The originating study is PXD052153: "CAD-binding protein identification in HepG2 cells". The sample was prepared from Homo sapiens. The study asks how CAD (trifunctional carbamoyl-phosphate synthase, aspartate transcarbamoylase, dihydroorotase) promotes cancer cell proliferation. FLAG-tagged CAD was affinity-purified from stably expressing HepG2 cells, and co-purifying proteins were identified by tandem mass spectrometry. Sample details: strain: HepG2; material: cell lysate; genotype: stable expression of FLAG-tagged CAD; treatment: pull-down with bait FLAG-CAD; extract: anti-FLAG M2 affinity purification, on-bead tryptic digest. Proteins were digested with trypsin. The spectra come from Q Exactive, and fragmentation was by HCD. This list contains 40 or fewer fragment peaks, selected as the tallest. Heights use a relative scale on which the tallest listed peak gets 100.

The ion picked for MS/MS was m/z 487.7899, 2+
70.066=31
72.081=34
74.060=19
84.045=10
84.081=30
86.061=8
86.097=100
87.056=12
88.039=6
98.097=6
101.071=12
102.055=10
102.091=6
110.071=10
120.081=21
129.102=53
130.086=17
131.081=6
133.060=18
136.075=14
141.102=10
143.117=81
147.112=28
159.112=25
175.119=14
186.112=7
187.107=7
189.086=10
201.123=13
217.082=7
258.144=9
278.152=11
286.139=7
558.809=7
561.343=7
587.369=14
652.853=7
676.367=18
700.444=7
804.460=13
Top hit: (cam)-LKDLGIMK - 90%
Formula: C43H79N11O12S
Theoretical neutral mass: 973.5630 Da
Share of listed intensity explained: 51%
Bonds covered: 5 of 7
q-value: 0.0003
Taxon: Homo sapiens
Precursor neutral mass: 973.565 Da
Residues the ladder does not order: L4-I6
Annotated peaks: 84.081 -> imm(K-NH3); 86.097 -> imm(L/I); 88.039 -> imm(D); 129.102 -> y1-H2O; 130.086 -> y1-NH3; 143.117 -> a1; 147.112 -> y1; 278.152 -> y2; 286.139 -> int(DLG); 561.343 -> y5; 676.367 -> y6; 804.460 -> y7